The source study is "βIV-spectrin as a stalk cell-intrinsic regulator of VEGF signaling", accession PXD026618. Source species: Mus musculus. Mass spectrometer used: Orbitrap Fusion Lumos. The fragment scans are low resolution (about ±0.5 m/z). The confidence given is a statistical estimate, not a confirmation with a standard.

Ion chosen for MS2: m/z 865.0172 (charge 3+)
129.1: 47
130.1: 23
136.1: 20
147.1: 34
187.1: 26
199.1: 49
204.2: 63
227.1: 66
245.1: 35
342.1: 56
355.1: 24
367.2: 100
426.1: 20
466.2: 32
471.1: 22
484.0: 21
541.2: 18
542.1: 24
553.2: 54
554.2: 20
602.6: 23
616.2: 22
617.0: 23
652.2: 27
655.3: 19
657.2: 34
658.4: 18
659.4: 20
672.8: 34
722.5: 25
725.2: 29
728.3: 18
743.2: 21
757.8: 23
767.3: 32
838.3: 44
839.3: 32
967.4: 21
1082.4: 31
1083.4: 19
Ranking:
1. EDKADSDLEDS[+79.9663]PEDEADVSVYGK, probability 55%
2. EDKADS[+79.9663]DLEDSPEDEADVSVYGK, probability 40%
The site of the modification is ambiguous.
Protein match: Kinesin-like protein KIF20A (Kif20a, P97329)
Protein positions: 537-559
Ion assignments (best match):
* 129.1 = y1-H2O
* 136.1 = imm Y
* 147.1 = y1
* 187.1 = b3++ or y2-NH3
* 204.2 = y2
* 227.1 = b2-H2O
* 245.1 = b2
* 355.1 = b3-H2O
* 367.2 = y3
* 426.1 = b4-H2O
* 466.2 = y4
* 541.2 = b5-H2O
* 542.1 = b5-NH3
* 553.2 = y5
* 554.2 = y5 isotope
* 652.2 = y6
* 743.2 = b7-H2O
* 767.3 = y7
* 838.3 = y8
* 967.4 = y9
* 1082.4 = y10
* 1083.4 = y10 isotope